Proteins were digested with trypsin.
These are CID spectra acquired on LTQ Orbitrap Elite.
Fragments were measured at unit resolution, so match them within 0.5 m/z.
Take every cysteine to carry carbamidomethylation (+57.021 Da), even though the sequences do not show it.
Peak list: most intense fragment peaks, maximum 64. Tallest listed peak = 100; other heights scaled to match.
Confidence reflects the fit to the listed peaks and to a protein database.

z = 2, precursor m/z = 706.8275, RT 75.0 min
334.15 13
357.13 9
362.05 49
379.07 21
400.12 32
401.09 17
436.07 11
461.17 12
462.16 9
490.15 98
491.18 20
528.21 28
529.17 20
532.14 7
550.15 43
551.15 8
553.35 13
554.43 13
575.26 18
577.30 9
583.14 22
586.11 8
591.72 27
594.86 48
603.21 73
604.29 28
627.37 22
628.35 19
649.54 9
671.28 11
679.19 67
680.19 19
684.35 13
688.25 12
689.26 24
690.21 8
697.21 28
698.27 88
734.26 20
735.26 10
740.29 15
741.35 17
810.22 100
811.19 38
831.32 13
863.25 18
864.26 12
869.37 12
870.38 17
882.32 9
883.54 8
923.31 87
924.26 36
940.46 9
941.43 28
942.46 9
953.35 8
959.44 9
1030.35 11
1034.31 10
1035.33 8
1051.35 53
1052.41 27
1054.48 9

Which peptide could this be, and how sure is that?
[-17.0265]-QIHQLMENCTR
Estimated probability: 0.99

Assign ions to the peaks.
ion	m/z
y6	810.22
b4	490.15
prec-H2O++	698.27
y7	923.31
b5	603.21
y5	679.19
y8	1051.35
b3	362.05
y9++	594.86
y4	550.15
y6 13C	811.19
y7 13C	924.26
b5 13C	604.29
y8 13C	1052.41
b4 13C	491.18
b6	734.26
y5 13C	680.19
b7	863.25
a5	575.26
a3	334.15
b7 13C	864.26
y3	436.07
y8-NH3	1034.31
b6 13C	735.26
b8-H2O	959.44
y8-NH3 13C	1035.33
y4 13C	551.15
y4-H2O	532.14

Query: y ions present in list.
y3, y4, y5, y6, y7, y8 and y9.